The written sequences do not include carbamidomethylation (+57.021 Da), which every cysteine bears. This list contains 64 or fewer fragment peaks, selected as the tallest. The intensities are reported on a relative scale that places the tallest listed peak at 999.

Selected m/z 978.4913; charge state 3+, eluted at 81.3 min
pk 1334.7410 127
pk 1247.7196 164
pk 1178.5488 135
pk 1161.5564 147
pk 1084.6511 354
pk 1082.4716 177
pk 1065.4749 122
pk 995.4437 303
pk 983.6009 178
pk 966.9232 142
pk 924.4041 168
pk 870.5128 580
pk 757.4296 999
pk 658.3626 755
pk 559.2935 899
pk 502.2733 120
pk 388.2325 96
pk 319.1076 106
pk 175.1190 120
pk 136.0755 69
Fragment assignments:
y1 +R 175.1190
y3 +VN 388.2325
y4 +N 502.2733
y5 +G 559.2935
y6 +V 658.3626
y7 +V 757.4296
y8 +L 870.5128
y9 +L 983.6009
y10 +T 1084.6511
y11 +Y 1247.7196
y12 +S 1334.7410
b8 924.4041
b9 +A 995.4437
b10 +S 1082.4716
b18-H2O^2 966.9232
imm. Y 136.0755
Rank 1: EHGESLDK[+27.9949]ASIESTSSYTLLVVGNVNR, probable
Calculated mass: 2932.4414 Da
Precursor mass error: +3.6 ppm
Protein: Titin (Ttn, A2ASS6)
Protein positions: 23686-23712
Observed mass: 2932.452 Da
Stretches of unproven order: E1-K8, I11-S15, V25-N26

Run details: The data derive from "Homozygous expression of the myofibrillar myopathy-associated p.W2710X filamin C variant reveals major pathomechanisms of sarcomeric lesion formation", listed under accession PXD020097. Organism: Mus musculus. Recorded for this sample: material: soleus muscle fiber sarcoplasm, laser-microdissected; extract: tryptic digest. Proteins were proteolysed with trypsin. The mass spectrometer was Q Exactive.